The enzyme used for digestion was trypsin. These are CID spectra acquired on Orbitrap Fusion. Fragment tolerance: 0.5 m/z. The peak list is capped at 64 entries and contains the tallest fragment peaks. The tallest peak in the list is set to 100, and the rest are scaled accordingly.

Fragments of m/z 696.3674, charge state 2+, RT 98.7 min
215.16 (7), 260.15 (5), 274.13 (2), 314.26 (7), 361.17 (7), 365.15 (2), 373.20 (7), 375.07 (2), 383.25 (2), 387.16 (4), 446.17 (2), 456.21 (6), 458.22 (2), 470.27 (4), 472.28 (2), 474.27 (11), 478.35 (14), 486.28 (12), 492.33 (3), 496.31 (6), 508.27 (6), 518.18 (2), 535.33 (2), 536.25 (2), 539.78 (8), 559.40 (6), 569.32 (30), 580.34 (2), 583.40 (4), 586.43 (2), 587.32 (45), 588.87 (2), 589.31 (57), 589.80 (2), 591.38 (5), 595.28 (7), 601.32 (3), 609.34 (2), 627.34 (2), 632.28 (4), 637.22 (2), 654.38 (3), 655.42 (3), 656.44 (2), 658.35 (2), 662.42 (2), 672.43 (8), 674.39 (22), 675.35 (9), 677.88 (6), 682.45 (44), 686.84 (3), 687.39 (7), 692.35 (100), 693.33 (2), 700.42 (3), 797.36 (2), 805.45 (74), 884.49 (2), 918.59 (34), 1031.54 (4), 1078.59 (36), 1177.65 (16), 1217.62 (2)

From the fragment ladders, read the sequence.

The neutral mass calculated from the precursor m/z 696.3674 and charge 2+ is 1390.720 Da.

The y ions, taken from the C-terminus, build up from water plus a proton (19.018):
y? 361.17: +342.15 = possibly R + W
y? 508.27: +147.10 = F
y? 595.28: +87.01 = S
y? 692.35: +97.07 = P
y? 805.45: +113.10 = L/I
y? 918.59: +113.14 = L/I
y? 1078.59: +160.00 = C(+57.02)
y? 1177.65: +99.06 = V
Subtracting the last y ion from MH+: 214.08 = possibly D + V, or L/I + T

The b series is read from the N-terminus and starts from a proton (1.007):
b2 215.16: +214.15 = possibly D + V, or L/I + T
b3 314.26: +99.10 = V
b4 474.27: +160.01 = C(+57.02)
b5 587.32: +113.05 = L/I
b6 700.42: +113.10 = L/I
b7 797.36: +96.94 = P
b8 884.49: +87.13 = S
b9 1031.54: +147.05 = F
b? 1217.62: +186.08 = possibly W, or A + D, or E + G, or S + V
How far from the last b ion to MH+ minus water? 156.10 = R

That gives {214.15}VC[Carbamidomethyl]LLPSF{186.08}R; these steps do not settle the rest. L stands for leucine or isoleucine, which have the same mass.

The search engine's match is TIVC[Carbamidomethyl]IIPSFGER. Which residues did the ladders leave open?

Gap 214.15 -> TI (214.132)
Gap 186.08 -> GE (186.064)
Its calculated mass is 1390.728 Da, and the precursor gives 1390.720.

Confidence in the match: firm
Fragment assignments: y3+ at 361.17, y4+ at 508.27, y5+ at 595.28, y6+ at 692.35, y7+ at 805.45, y8+ at 918.59, y9+ at 1078.59, y9++ at 539.78, y10+ at 1177.65, y10++ at 589.31, b2+ at 215.16, b3+ at 314.26, b4+ at 474.27, b5+ at 587.32, b6+ at 700.42, b7+ at 797.36, b8+ at 884.49, b9+ at 1031.54, b11+ at 1217.62, y6-H2O+ at 674.39, b4-H2O+ at 456.21, b5-H2O+ at 569.32, b6-H2O+ at 682.45, a4+ at 446.17, a5+ at 559.40, a6+ at 672.43, precursor-H2O++ at 687.39, y6+ 13C at 693.33